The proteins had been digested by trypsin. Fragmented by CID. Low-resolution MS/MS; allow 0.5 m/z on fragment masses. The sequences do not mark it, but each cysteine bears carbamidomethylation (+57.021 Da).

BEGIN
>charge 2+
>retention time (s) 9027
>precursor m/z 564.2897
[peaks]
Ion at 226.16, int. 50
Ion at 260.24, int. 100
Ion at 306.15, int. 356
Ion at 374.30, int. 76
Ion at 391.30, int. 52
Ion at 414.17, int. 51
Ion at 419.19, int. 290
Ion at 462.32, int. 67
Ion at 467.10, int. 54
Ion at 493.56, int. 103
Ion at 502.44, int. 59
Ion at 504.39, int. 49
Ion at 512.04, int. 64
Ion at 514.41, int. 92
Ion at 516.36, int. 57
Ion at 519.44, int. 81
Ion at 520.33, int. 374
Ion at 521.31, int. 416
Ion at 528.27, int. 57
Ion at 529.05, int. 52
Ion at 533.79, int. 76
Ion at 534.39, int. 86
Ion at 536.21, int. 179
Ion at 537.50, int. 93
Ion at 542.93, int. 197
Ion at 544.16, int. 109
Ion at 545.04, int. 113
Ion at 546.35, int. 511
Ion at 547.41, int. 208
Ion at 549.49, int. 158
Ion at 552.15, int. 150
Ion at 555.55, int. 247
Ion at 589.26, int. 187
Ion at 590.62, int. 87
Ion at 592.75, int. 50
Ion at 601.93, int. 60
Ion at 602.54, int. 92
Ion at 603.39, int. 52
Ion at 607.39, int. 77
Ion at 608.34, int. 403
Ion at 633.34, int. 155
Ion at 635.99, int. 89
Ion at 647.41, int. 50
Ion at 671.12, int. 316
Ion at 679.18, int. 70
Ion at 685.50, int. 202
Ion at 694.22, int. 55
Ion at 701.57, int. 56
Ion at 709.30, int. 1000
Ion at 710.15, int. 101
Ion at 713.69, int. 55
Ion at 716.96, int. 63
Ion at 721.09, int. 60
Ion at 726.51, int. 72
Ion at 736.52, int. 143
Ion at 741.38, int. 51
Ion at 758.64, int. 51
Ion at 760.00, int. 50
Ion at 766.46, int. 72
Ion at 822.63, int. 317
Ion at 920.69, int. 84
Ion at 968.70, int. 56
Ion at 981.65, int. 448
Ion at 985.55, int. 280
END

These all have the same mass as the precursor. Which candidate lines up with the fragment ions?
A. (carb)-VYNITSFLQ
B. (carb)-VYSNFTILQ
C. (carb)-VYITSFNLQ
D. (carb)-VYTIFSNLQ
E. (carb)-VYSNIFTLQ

It is C, (carb)-VYITSFNLQ.

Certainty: fairly confident, 90%
Fragment ions: y2 = 260.24 | b2 = 306.15 | y3 = 374.30 | a3 = 391.30 | b3 = 419.19 | b4-H2O = 502.44 | b4 = 520.33 | y4 = 521.31 | p-H2O++ = 555.55 | b5-H2O = 589.26 | b5 = 607.39 | y5 = 608.34 | y6 = 709.30 | y6 iso1 = 710.15 | a6 = 726.51 | y7 = 822.63 | b8 = 981.65 | y8 = 985.55